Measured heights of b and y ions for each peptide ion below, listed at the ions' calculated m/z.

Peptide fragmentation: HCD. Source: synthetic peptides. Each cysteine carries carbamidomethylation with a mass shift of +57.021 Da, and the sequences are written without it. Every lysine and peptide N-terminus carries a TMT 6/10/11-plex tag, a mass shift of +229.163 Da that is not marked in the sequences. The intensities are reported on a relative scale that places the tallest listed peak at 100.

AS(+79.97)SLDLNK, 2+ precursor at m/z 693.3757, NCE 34
301.21 61 b1
376.28 92 y1
468.21 9 b2
490.32 38 y2
603.40 100 y3
668.32 7 b4
718.43 43 y4
783.35 15 b5
831.51 13 y5
918.55 39 y6

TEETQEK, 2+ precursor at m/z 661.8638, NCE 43
331.22 56 b1
376.28 100 y1
460.26 70 b2
505.32 39 y2
589.30 71 b3
633.38 28 y3
690.35 37 b4
734.42 23 y4
818.41 33 b5
863.47 18 y5
947.45 19 b6

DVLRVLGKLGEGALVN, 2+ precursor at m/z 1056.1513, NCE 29
133.06 3 y1
232.13 3 y2
345.20 10 b1
444.27 3 b2
557.35 3 b3
659.34 2 y7
670.44 14 b8++
713.45 6 b4
726.99 15 b9++
755.50 6 b10++
772.42 1 y8
777.98 1 y13++
812.52 2 b5
820.02 42 b11++
834.52 2 y14++
848.53 15 b12++
884.05 100 b13++
925.60 6 b6
940.59 81 b14++
982.62 2 b7
990.12 86 b15++
1186.70 3 y10
1339.88 1 b8
1452.97 1 b9
1767.09 1 b13

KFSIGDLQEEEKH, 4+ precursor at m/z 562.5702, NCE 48
156.08 39 y1
257.17 3 y2++
294.22 7 b1++
367.75 8 b2++
411.27 29 b3++
467.81 6 b4++
496.32 11 b5++
513.33 9 y2
553.83 100 b6++
587.43 4 b1
610.38 4 b7++
642.38 4 y3
674.41 3 b8++
734.50 2 b2
771.42 2 y4
821.53 2 b3
900.46 1 y5
1106.66 4 b6

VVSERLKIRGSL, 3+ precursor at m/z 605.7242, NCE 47
132.10 13 y1
219.13 9 y2
329.24 100 b1
400.75 10 b5++
428.31 56 b2
432.26 11 y4
451.80 5 y6++
508.34 12 y7++
515.34 32 b3
545.34 11 y5
586.40 21 y8++
644.38 34 b4
692.46 12 b8++
743.97 15 y11++
800.48 11 b5
902.60 15 y6
913.57 10 b6
1015.68 7 y7
1486.93 17 y11

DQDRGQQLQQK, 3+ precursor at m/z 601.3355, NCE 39
345.20 49 b1
372.70 23 b4++
376.28 65 y1
401.21 16 b5++
465.24 15 b6++
473.26 15 b2
504.33 76 y2
529.26 30 b7++
585.81 17 b8++
588.28 63 b3
607.86 95 y8++
632.39 64 y3
649.84 26 b9++
665.38 12 y9++
713.87 18 b10++
729.40 100 y10++
745.48 41 y4
873.54 8 y5
1058.62 19 y7

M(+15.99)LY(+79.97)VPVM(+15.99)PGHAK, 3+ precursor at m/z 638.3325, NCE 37
292.69 57 y3++
321.20 25 y4++
369.73 92 y5++
376.28 50 y1
377.21 10 b1
443.24 26 y6++
447.31 88 y2
490.29 12 b2
541.30 6 y8++
584.37 35 y3
641.39 27 y4
733.32 31 b3
738.45 100 y5
832.39 95 b4
885.48 4 y6
929.44 4 b5
1028.51 16 b6
1081.60 2 y8
1175.54 4 b7

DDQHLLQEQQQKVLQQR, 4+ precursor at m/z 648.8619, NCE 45
175.12 13 y1
303.18 4 y2
345.20 8 b1
363.17 30 b4++
419.72 6 b5++
431.24 5 y3
460.22 67 b2
476.26 2 b6++
500.83 2 y6++
540.29 1 b7++
544.32 7 y4
564.86 3 y7++
588.28 100 b3
628.89 2 y8++
643.39 6 y5
692.91 3 y9++
725.34 22 b4
757.44 4 y10++
821.47 3 y11++
838.43 3 b5
878.01 3 y12++
951.51 2 b6
1000.65 2 y6
1081.60 1 b14++
1128.71 2 y7
1256.76 2 y8
1513.86 1 y10

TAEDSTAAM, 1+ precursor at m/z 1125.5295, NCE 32
331.22 22 b1
402.26 17 b2
531.30 27 b3
646.32 100 b4
733.36 35 b5
834.40 51 b6
905.44 65 b7
976.48 48 b8

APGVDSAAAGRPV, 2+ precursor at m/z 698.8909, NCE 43
215.14 57 y2
301.21 100 b1
364.71 1 y8++
371.24 3 y3
398.26 3 b2
428.26 5 y4
455.28 10 b3
499.30 4 y5
548.79 2 y12++
554.35 8 b4
570.34 5 y6
591.83 7 b11++
641.37 5 y7
669.38 16 b5
728.40 45 y8
756.41 7 b6
827.45 9 b7
843.43 8 y9
898.48 6 b8
942.50 2 y10
969.52 2 b9
999.52 7 y11
1026.54 2 b10
1096.57 30 y12

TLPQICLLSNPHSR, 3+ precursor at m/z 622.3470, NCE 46
175.12 11 y1
200.11 1 y3++
248.63 2 y4++
262.15 8 y2
331.22 34 b1
399.21 4 y3
444.30 100 b2
496.26 18 y4
541.35 4 b3
610.31 5 y5
669.41 49 b4
697.34 16 y6
782.50 9 b5
810.42 12 y7
923.51 6 y8
942.53 3 b6
1083.54 4 y9